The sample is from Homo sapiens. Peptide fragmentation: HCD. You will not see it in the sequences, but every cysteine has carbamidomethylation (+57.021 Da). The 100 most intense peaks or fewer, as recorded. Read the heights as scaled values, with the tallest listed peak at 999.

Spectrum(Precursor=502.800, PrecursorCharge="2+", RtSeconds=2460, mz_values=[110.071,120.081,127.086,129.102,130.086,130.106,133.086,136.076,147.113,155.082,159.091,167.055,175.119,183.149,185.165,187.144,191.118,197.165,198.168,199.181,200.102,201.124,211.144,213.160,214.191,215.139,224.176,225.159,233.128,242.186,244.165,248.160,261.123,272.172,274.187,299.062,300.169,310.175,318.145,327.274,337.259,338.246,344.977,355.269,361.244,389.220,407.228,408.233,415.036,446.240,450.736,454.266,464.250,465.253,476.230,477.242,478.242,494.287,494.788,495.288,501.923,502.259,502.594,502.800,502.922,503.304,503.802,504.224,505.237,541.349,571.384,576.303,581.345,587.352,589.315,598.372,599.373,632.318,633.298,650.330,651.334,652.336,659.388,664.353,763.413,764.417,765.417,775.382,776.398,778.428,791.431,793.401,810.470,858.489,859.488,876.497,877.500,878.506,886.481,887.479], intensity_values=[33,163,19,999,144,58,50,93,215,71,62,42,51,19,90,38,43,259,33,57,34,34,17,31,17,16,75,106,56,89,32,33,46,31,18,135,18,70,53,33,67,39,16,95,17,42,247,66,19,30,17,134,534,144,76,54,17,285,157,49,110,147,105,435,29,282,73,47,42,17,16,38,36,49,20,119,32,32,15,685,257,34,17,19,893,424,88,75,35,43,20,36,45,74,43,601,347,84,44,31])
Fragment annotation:
127.086	int GP-CO
129.102	y1-H2O
130.086	y1-NH3
130.106	y1-H2O 13C
136.076	Imm-Y
147.113	y1
155.082	int GP
159.091	Imm-W
214.191	a2
224.176	b2-H2O
225.159	b2-NH3
233.128	int PY-CO
242.186	b2
261.123	int PY
300.169	int IW
310.175	y2
318.145	int GPY
327.274	a3
337.259	b3-H2O
338.246	b3-NH3
355.269	b3
389.220	y3-H2O
407.228	y3
408.233	y3 13C
446.240	y4-H2O
464.250	y4
465.253	y4 13C
494.287	precursor-NH3^2
494.788	precursor-NH3^2 13C
495.288	precursor-NH3^2 13C2
502.800	precursor^2
503.304	precursor^2 13C
503.802	precursor^2 13C2
504.224	int WGPY
541.349	b4
581.345	b5-NH3
598.372	b5
599.373	b5 13C
633.298	y5-NH3
650.330	y5
651.334	y5 13C
652.336	y5 13C2
763.413	y6
764.417	y6 13C
765.417	y6 13C2
858.489	b7
859.488	b7 13C
876.497	y7
877.500	y7 13C
878.506	y7 13C2
Plausible peptides:
1) KLIWGPYK (prob. 99%)
Modified residues: none; Molecular formula: C51H77N11O10; Theoretical neutral mass: 1003.5855 Da; Share of listed intensity explained: 77%; Cleavages seen: 7 of 7; Protein: Protein transport protein Sec31A (SEC31A, O94979); Taxon: Homo sapiens; Order not fixed by the main ion series: none